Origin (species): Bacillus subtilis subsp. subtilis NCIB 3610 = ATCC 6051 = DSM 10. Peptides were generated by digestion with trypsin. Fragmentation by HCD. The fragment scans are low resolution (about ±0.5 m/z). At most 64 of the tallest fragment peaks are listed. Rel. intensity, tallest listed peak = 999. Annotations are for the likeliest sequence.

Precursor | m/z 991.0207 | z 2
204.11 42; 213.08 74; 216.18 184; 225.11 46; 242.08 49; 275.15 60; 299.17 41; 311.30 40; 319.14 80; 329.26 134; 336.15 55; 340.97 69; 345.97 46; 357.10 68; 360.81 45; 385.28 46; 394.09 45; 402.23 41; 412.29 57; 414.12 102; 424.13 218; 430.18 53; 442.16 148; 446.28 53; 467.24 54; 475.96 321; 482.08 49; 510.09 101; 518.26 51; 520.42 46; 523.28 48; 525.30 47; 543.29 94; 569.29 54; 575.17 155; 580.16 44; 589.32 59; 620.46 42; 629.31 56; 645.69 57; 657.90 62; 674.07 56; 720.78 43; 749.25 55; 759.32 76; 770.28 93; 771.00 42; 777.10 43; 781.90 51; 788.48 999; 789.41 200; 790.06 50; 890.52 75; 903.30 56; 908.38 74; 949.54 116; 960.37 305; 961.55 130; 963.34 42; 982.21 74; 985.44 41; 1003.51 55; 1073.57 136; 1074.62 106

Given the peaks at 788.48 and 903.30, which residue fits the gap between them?
The two peaks differ by 114.82; this matches aspartate (D), residue mass 115.03.

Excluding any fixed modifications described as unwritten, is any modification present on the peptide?
No modification to report.

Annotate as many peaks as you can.
329.26 (b3), 357.10 (y3-H2O), 414.12 (a4), 424.13 (b4-H2O), 442.16 (b4), 475.96 (y4), 525.30 (b5-H2O), 543.29 (b5), 759.32 (b7-H2O), 770.28 (y14 2+ or y7-H2O), 788.48 (y7), 789.41 (y7 M+1), 890.52 (b8-H2O), 903.30 (y8), 908.38 (b8), 960.37 (y9), 961.55 (y9 M+1), 1003.51 (b9-H2O), 1073.57 (y10), 1074.62 (y10 M+1)

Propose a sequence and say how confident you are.
ISKITYAMIGDPSQTISR - 90%